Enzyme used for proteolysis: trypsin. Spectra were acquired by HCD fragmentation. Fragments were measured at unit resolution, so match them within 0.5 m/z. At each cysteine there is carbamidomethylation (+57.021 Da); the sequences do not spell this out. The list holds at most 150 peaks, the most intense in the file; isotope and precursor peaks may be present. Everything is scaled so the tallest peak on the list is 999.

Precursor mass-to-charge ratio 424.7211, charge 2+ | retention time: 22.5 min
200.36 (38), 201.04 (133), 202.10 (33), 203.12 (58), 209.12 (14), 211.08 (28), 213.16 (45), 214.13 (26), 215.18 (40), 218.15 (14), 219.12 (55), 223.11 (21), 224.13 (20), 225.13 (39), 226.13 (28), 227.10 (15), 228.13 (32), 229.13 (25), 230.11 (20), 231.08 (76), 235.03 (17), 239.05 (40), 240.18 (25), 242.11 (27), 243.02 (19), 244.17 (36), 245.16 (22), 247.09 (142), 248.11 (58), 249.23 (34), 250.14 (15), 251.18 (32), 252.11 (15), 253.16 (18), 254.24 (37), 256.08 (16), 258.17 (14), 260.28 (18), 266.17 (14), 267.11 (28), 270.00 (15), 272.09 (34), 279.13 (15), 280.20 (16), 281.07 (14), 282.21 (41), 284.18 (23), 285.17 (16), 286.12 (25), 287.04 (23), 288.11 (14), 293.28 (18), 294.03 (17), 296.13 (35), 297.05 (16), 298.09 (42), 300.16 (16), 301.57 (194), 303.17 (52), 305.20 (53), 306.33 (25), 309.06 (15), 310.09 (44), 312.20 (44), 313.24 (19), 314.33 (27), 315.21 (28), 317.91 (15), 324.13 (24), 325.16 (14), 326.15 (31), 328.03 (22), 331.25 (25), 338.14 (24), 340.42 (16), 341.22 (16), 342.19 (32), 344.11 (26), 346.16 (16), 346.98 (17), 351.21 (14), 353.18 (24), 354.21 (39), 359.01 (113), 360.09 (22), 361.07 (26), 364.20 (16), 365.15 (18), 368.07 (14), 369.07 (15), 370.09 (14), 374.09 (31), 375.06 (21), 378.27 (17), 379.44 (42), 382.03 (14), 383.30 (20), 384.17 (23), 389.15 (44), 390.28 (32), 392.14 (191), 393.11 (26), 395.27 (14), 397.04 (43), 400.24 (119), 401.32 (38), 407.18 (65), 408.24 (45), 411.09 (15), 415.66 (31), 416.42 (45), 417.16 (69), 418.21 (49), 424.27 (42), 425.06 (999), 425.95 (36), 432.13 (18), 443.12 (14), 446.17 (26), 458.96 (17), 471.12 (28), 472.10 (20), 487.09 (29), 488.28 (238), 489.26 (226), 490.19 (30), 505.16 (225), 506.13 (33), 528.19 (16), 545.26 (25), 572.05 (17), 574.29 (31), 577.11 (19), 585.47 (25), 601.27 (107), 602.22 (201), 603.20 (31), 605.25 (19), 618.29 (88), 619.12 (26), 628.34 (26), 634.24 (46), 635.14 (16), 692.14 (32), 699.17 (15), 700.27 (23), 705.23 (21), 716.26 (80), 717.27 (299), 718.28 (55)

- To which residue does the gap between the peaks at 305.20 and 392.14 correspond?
  A difference of 86.94 is observed; it matches serine (S), residue mass 87.03.

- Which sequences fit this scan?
  DDIISGTK, strong

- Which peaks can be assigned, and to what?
    248.11 y2 +TK
  305.20 y3 +G
  392.14 y4 +S
  505.16 y5 +I
  618.29 y6 +I
  344.11 b3 +DDI
  601.27 b6 +ISG
  203.12 a2
  415.66 parent-H2O^2
  393.11 y4 M+1
  506.13 y5 M+1
  619.12 y6 M+1

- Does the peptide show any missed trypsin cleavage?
  Count: 0.

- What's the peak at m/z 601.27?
  m/z 601.27: b6, the first 6 residues (DDIISG), charge 1+.

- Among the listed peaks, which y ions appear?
  y2, y3, y4, y5 and y6.